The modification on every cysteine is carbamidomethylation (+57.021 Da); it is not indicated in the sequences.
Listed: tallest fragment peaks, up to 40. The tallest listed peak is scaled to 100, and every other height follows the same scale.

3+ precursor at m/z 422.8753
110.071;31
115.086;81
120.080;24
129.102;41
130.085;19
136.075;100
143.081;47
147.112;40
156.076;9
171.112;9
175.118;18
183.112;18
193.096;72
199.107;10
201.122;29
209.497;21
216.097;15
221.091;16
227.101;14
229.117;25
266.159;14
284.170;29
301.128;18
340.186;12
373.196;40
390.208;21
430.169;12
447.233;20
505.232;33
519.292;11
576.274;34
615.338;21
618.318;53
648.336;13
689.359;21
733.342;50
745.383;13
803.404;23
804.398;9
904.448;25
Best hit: AAGYTNIEYHK (99%)
Molecular formula: C57H83N15O18 | Calculated monoisotopic mass: 1265.6041 Da | Mass error: +0.0 ppm | Backbone bonds with an ion: 8 of 10 | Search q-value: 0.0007 | Measured neutral mass: 1265.604 Da
Fragment matches: {"110.071": "H immonium", "115.086": "a2", "129.102": "y1-H2O", "130.085": "y1-NH3", "136.075": "Y immonium", "143.081": "b2", "147.112": "y1", "193.096": "GY-CO internal", "216.097": "TN internal", "221.091": "GY internal", "266.159": "y2-H2O", "284.170": "y2", "301.128": "YH internal", "430.169": "EYH internal", "447.233": "y3", "576.274": "y4", "689.359": "y5", "803.404": "y6", "904.448": "y7"}

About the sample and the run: The sample was digested using trypsin. MS/MS acquired on Q Exactive HF-X.